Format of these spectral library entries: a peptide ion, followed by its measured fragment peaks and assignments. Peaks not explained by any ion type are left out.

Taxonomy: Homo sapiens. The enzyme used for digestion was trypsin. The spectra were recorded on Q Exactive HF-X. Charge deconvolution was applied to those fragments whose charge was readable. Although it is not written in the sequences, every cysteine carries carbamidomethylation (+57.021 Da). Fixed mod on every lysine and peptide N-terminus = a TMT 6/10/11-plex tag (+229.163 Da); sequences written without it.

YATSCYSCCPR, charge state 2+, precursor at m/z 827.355
* 112.087 0.066 "imm R-17"
* 133.043 0.235 "imm C(cam)"
* 136.076 0.185 "imm Y"
* 158.093 0.048 "y1-17"
* 175.119 0.101 "y1"
* 230.171 1.000 "intact tag"
* 255.146 0.414 "y2-17"
* 272.173 0.233 "y2"
* 365.240 0.308 "a1"
* 393.123 0.028 "int SCY-18"
* 393.234 0.431 "b1"
* 411.134 0.034 "int SCY"
* 415.177 0.122 "y3-17"
* 432.204 0.060 "y3"
* 436.277 0.089 "a2"
* 464.272 0.238 "b2"
* 537.325 0.034 "a3"
* 565.320 0.144 "b3"
* 592.235 0.052 "y4"
* 634.342 0.036 "b4-18"
* 652.352 0.092 "b4"
* 679.266 0.027 "y5"
* 784.389 0.083 "a5"
* 794.370 0.032 "b5-18"
* 812.383 0.208 "b5"
* 842.330 0.032 "y6"
* 975.449 0.032 "b6"
* 1002.362 0.063 "y7"
* 1044.468 0.034 "b7-18"
* 1062.480 0.089 "b7"
ID confidence: 0.99

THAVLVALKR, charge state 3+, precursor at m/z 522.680
* 110.072 0.545 "imm H"
* 112.087 0.057 "imm R-17"
* 158.093 0.063 "y1-17"
* 175.120 0.381 "y1"
* 230.171 1.000 "intact tag"
* 234.643 0.085 "b2^2"
* 303.224 0.042 "a1"
* 331.219 0.066 "b1"
* 468.278 0.103 "b2"
* 539.316 0.346 "b3"
* 610.389 0.103 "a4"
* 638.384 0.275 "b4"
* 699.473 0.066 "y4-17"
* 716.500 0.069 "y4"
* 751.470 0.155 "b5"
* 798.542 0.040 "y5-17"
* 815.569 0.071 "y5"
* 928.654 0.086 "y6"
* 1027.722 0.101 "y7"
* 1098.759 0.120 "y8"
ID confidence: 0.99

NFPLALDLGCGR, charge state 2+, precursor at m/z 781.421
* 112.087 0.048 "imm R-17"
* 120.081 0.174 "imm F"
* 133.043 0.065 "imm C(cam)"
* 158.093 0.076 "y1-17"
* 175.119 0.194 "y1"
* 230.171 1.000 "intact tag"
* 232.141 0.039 "y2"
* 282.182 0.053 "int PLA"
* 316.219 0.103 "a1"
* 344.214 0.385 "b1"
* 375.145 0.034 "y3-17"
* 449.194 0.038 "y4"
* 463.287 0.199 "a2"
* 491.282 0.212 "b2"
* 510.293 0.045 "int PLALD"
* 562.278 0.419 "y5"
* 701.421 0.074 "b4"
* 772.458 0.088 "b5"
* 861.425 0.061 "y8"
* 1000.569 0.111 "b7"
* 1071.563 0.212 "y10"
* 1218.631 0.049 "y11"
* 1561.839 0.163 "precursor"
ID confidence: 0.99

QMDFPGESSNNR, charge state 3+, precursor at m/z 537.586
* 102.055 0.092 "imm E"
* 104.053 0.061 "imm M"
* 112.087 0.069 "imm R-17"
* 120.081 0.472 "imm F"
* 155.082 0.133 "int PG"
* 158.093 0.061 "y1-17"
* 175.120 0.251 "y1"
* 187.072 0.024 "int GE"
* 230.171 0.544 "intact tag"
* 272.136 0.049 "y2-17"
* 284.125 0.058 "int PGE"
* 289.163 0.025 "y2"
* 330.235 0.065 "a1"
* 358.230 0.279 "b1"
* 386.179 0.022 "y3-17"
* 403.206 0.034 "y3"
* 461.276 0.024 "a2"
* 489.270 0.117 "b2"
* 490.238 0.070 "y4"
* 577.271 0.222 "y5"
* 604.298 1.000 "b3"
* 706.314 0.087 "y6"
* 723.372 0.097 "a4"
* 745.327 0.046 "y7-18"
* 751.367 0.140 "b4"
* 763.336 0.336 "y7"
* 860.389 0.076 "y8"
ID confidence: 0.99

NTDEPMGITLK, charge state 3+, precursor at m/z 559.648
* 102.055 0.079 "imm E"
* 104.053 0.094 "imm M"
* 143.118 0.123 "int GI-28"
* 171.113 0.034 "int GI"
* 187.145 0.174 "int IT-28"
* 201.106 0.053 "int PM-28"
* 215.140 0.062 "int IT"
* 229.101 0.048 "int PM"
* 230.171 0.770 "intact tag"
* 254.151 0.043 "int GIT-18"
* 272.162 0.057 "int GIT"
* 286.123 0.098 "int PMG"
* 344.214 0.102 "b1"
* 376.277 1.000 "y1"
* 445.262 0.092 "b2"
* 489.361 0.460 "y2"
* 542.279 0.035 "b3-18"
* 590.409 0.608 "y3"
* 661.336 0.179 "a4"
* 671.323 0.057 "b4-18"
* 689.332 0.986 "b4"
* 760.516 0.140 "y5"
* 786.386 0.105 "b5"
* 917.426 0.049 "b6"
* 974.448 0.081 "b7"
ID confidence: 0.99

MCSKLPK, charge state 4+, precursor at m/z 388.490
* 133.043 0.038 "imm C(cam)"
* 230.171 1.000 "intact tag"
* 237.169 0.047 "y2^2"
* 333.216 0.043 "a1"
* 361.211 0.137 "b1"
* 376.277 0.275 "y1"
* 473.330 0.445 "y2"
* 483.271 0.042 "b4^2"
* 493.248 0.025 "a2"
* 521.242 0.063 "b2"
* 580.279 0.027 "a3"
* 590.264 0.011 "b3-18"
* 608.272 0.031 "b3"
ID confidence: 0.99